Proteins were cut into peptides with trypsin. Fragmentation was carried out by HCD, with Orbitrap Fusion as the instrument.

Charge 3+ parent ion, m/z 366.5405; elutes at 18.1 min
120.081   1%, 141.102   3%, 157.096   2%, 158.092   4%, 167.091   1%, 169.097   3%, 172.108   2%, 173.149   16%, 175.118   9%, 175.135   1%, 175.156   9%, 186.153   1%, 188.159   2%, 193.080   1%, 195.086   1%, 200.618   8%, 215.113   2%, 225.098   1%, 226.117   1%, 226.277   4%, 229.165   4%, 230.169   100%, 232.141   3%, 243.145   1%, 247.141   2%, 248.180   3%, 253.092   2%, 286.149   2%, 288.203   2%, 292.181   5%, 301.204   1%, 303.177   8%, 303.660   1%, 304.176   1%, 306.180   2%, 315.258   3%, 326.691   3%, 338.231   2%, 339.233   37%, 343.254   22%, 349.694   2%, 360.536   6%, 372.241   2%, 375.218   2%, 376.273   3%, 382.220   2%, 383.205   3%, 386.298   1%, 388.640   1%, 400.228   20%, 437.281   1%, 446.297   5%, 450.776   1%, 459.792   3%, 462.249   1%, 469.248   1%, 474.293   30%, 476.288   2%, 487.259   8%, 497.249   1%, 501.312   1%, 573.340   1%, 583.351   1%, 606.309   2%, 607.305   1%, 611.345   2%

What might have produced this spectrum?
[TMT6plex]-LMHSPAGR, probability 0.99

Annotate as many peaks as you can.
| m/z | ion |
|---|---|
| 230.169 | cleaved tag |
| 474.293 | b2 |
| 343.254 | b1 |
| 400.228 | y4 |
| 175.118 | y1 |
| 303.177 | y3 |
| 200.618 | y4 2+ |
| 487.259 | y5 |
| 360.536 | precursor-H2O 3+ |
| 446.297 | a2 |
| 158.092 | y1-NH3 |
| 315.258 | a1 |
| 383.205 | y4-NH3 |
| 232.141 | y2 |
| 215.113 | y2-NH3 |
| 286.149 | y3-NH3 |
| 382.220 | y4-H2O |
| 349.694 | b4 2+ |
| 606.309 | y6-H2O |
| 306.180 | b3 2+ |
| 611.345 | b3 |
| 469.248 | y5-H2O |
| 462.249 | b7 2+ |
| 226.117 | PAG internal |
| 303.660 | y6-H2O 2+ |
| 583.351 | a3 |

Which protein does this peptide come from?
Regulator of G-protein signaling 19 (RGS19, P49795), residues 94 to 101.

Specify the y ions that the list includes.
y1, y2, y3, y4 and y5.

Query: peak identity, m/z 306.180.
The peak at m/z 306.180 belongs to b3 2+, i.e. the first 3 residues (LMH), charge 2+.